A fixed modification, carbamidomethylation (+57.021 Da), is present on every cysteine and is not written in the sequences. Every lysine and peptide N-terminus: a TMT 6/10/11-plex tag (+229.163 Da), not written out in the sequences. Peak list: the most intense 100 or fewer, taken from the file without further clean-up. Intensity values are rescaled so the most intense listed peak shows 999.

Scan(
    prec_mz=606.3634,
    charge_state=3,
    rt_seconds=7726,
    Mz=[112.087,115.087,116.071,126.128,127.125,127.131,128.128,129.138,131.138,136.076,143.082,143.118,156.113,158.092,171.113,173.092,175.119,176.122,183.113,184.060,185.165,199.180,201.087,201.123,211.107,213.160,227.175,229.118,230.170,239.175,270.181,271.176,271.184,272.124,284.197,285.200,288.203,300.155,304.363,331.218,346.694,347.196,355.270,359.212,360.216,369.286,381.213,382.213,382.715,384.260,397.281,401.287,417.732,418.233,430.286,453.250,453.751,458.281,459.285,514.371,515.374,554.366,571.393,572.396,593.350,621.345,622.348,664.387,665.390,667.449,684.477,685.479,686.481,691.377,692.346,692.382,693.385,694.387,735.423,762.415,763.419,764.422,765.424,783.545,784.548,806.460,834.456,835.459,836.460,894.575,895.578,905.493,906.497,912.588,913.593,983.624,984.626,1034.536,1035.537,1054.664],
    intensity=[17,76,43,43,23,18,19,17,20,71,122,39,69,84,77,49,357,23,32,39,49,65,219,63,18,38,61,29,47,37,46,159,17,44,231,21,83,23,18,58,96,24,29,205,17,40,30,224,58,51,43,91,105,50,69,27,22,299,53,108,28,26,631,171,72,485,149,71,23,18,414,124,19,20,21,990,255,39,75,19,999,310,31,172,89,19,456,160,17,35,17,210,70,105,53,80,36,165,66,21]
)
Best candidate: EVYAAAAEVLGLILR 99%
Molecular formula: C81[13C]4H142N19[15N]O23
Precursor mass error: +1.2 ppm
Intensity explained: 91%
Bond coverage: 14 of 14
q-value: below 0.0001
Protein: DNA-dependent protein kinase catalytic subunit (PRKDC, P78527)
Peak identities:
ion	m/z
y1+	175.119
y2+	288.203
y3+	401.287
y4+	514.371
y5+	571.393
y6+	684.477
y7+	783.545
y8+	912.588
y9+	983.624
y10+	1054.664
b1+	359.212
b2+	458.281
b3+	621.345
b4+	692.382
b5+	763.419
b6+	834.456
b7+	905.493
b8+	1034.536
y1-NH3+	158.092
y2-NH3+	271.176
y3-NH3+	384.260
y5-NH3+	554.366
y6-NH3+	667.449
y8-H2O+	894.575
a1+	331.218
a2+	430.286
a3+	593.350
a4+	664.387
a5+	735.423
a6+	806.460
internal-AA-CO	115.087
internal-AA	143.082
internal-LG-CO	143.118
internal-LG	171.113
internal-AE-CO	173.092
internal-VL-CO	185.165
internal-LI-CO	199.180
internal-AE	201.087
internal-EV-CO	201.123
internal-EV-H2O	211.107
internal-VL	213.160
internal-LI	227.175
internal-EV	229.118
internal-VLG	270.181
internal-AAE	272.124
internal-LGL	284.197
internal-AEV	300.155
internal-LGLI	397.281
imm(R-NH3)	112.087
imm(Y)	136.076
tag ion	230.170
tag reporter	126.128
tag reporter	127.125
tag reporter	127.131
tag reporter	128.128
tag reporter	129.138
tag reporter	131.138
y1+ M+1	176.122
internal-VLG M+1	271.184
internal-LGL M+1	285.200
b1+ M+1	360.216
b2+ M+1	459.285
y4+ M+1	515.374
y5+ M+1	572.396
b3+ M+1	622.348
a4+ M+1	665.390
y6+ M+1	685.479
y6+ M+2	686.481
b4+ M+1	693.385
b4+ M+2	694.387
b5+ M+1	764.422
b5+ M+2	765.424
y7+ M+1	784.548
b6+ M+1	835.459
b6+ M+2	836.460
y8-H2O+ M+1	895.578
b7+ M+1	906.497
y8+ M+1	913.593
y9+ M+1	984.626
b8+ M+1	1035.537

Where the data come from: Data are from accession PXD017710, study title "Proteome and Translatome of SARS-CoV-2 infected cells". Taxon: Homo sapiens. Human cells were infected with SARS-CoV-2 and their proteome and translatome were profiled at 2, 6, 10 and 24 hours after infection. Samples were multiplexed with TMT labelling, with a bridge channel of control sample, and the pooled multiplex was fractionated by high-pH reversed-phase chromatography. The sample: run type: fraction series; material: cells; fraction: 7. Enzyme used for proteolysis: trypsin. Setup: Q Exactive HF, HCD.